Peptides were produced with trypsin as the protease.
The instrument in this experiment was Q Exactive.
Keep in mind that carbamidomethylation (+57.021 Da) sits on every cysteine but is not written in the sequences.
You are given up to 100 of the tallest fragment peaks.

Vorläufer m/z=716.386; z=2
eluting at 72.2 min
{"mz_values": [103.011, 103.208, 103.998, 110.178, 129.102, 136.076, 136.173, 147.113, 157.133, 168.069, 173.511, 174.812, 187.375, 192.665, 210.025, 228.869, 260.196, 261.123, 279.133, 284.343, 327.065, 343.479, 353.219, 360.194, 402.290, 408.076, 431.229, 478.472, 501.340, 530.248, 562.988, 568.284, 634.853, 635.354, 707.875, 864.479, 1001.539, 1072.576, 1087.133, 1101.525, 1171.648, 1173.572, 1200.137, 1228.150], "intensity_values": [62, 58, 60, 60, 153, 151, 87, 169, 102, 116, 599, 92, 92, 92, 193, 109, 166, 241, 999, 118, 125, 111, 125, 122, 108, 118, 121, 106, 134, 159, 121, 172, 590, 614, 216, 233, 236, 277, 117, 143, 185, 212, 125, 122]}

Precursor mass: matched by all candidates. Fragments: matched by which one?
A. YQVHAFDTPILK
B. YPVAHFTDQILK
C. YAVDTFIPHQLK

YPVAHFTDQILK, candidate B. The counts of b and y ions that match are 4 for A, 13 for B and 3 for C.

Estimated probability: 99%
Peak labels: 147.113 [y1] | 260.196 [y2] | 501.340 [y4] | 864.479 [y7] | 1001.539 [y8] | 1072.576 [y9] | 1171.648 [y10] | 634.853 [y11(2+)] | 261.123 [b2] | 360.194 [b3] | 431.229 [b4] | 568.284 [b5] | 530.248 [b9(2+)] | 129.102 [y1-18] | 707.875 [precursor-17(2+)] | 136.076 [imm(Y)] | 635.354 [y11(2+) M+1]